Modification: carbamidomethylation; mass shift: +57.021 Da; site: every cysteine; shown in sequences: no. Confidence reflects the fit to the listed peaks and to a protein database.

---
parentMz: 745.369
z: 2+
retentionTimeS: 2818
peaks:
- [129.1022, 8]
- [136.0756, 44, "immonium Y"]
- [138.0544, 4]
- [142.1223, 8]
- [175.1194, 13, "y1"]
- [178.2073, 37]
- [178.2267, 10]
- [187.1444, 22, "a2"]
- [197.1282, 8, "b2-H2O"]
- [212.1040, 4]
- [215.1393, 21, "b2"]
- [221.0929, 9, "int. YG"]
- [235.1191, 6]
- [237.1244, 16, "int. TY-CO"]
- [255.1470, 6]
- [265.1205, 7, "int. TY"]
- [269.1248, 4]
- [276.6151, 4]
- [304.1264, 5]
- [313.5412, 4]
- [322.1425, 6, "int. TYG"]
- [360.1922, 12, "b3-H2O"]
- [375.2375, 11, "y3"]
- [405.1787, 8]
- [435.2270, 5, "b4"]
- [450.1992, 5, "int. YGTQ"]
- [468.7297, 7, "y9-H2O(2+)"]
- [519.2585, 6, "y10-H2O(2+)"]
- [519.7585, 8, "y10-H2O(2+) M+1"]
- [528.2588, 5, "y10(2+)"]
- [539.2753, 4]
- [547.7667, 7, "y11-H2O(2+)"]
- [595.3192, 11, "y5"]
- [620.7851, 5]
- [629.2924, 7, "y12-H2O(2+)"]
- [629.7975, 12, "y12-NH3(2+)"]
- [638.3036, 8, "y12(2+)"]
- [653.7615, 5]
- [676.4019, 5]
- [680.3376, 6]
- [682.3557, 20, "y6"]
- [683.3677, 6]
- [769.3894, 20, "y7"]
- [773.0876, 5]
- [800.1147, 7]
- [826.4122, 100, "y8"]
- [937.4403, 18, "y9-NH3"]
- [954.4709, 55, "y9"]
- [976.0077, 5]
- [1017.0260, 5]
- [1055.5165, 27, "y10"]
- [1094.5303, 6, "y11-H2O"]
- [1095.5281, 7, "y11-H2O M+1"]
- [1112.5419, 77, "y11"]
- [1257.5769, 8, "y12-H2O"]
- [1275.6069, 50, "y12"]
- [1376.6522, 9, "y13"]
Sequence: ITYGTQGSSGYSLR [high, 99%]
Monoisotopic mass: 1488.7209 Da | Explained intensity: 80%

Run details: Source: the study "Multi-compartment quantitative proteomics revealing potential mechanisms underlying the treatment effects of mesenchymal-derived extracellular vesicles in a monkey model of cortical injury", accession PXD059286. Taxonomy: Macaca mulatta. Experimental condition: material: depleted plasma; health: cortical injury of primary motor cortex; time: 14 days after injury (before second infusion). Protease used: trypsin. The instrument in this experiment was Orbitrap Fusion Lumos; ions were fragmented by HCD.